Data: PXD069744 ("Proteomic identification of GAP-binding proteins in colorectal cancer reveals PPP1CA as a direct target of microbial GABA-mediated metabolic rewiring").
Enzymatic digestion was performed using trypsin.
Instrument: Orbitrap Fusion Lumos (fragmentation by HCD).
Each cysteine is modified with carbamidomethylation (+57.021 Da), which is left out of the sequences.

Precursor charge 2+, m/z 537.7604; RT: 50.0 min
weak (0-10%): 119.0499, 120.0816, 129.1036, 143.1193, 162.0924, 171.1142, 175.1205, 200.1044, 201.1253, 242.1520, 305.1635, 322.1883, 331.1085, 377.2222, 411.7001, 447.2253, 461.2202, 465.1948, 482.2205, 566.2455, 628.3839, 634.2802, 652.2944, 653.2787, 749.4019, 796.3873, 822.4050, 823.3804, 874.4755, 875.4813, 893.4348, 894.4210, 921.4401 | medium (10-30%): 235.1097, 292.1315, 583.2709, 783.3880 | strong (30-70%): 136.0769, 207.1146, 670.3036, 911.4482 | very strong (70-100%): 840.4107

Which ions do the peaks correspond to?
  175.1205 y1
  322.1883 y2
  482.2205 y3
  583.2709 y4
  670.3036 y5
  783.3880 y6
  840.4107 y7
  911.4482 y8
  235.1097 b2
  292.1315 b3
  305.1635 y2-NH3
  465.1948 y3-NH3
  566.2455 y4-NH3
  652.2944 y5-H2O
  653.2787 y5-NH3
  822.4050 y7-H2O
  823.3804 y7-NH3
  411.7001 y7-H2O 2+
  893.4348 y8-H2O
  894.4210 y8-NH3
  447.2253 y8-H2O 2+
  207.1146 a2
  143.1193 internal-GL-CO
  171.1142 internal-GL
  201.1253 internal-LS
  242.1520 internal-AGL
  120.0816 immonium F
  136.0769 immonium Y

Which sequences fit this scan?
YAGLSTCFR
Assignment confidence: high, 99%

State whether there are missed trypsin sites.
Zero missed sites.

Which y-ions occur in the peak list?
y1, y2, y3, y4, y5, y6, y7 and y8.